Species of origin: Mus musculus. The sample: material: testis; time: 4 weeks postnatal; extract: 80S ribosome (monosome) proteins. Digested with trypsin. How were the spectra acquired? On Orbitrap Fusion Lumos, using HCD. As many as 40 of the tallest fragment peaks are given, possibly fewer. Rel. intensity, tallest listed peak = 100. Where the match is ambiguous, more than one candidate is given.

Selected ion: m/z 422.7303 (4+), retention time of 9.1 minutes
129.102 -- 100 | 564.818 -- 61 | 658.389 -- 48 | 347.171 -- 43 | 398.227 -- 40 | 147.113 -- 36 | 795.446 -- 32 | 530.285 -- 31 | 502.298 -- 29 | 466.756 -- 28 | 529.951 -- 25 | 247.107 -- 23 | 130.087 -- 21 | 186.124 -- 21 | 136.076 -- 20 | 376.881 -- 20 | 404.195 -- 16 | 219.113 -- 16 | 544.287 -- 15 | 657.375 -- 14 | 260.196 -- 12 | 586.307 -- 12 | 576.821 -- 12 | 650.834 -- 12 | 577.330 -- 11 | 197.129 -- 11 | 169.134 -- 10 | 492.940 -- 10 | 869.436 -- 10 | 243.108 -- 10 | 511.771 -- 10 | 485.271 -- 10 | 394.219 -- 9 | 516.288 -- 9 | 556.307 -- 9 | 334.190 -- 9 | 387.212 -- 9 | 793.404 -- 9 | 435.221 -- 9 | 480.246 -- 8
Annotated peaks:
- y1 +K, 147.113
- y2 +L, 260.196
- y4 +NQ, 502.298
- y6 +GV, 658.389
- y7 +H, 795.446
- y7^2+, 398.227
- y8^2+ +H, 466.756
- y9^2+ +V, 516.288
- y10^2+ +P, 564.818
- y10^3+, 376.881
- y12^2+ +GK, 657.375
- y13^3+ +Y, 492.940
- b13^2+, 650.834
- y1-H2O, 129.102
- y1-NH3, 130.087
- y4-NH3, 485.271
- y10-NH3^2+, 556.307
- PV-CO internal, 169.134
- GK internal, 186.124
- PV internal, 197.129
- T[Dehydrated]Y-CO internal, 219.113
- NQ internal, 243.108
- T[Dehydrated]Y internal, 247.107
- PVH internal, 334.190
- Y immonium, 136.076
Match: GAT[Dehydrated]YGKPVHHGVNQLK
Confidence in the match: probable
Formula: C76H118N24O20
Monoisotopic mass: 1686.8954 Da
Precursor error: -2.0 ppm
Matched intensity: 73%
Backbone bonds with an ion: 11 of 15
From protein: Large ribosomal subunit protein eL15 (Rpl15, Q9CZM2)
Location: 78-93
Species: Mus musculus
Measured neutral mass: 1686.892 Da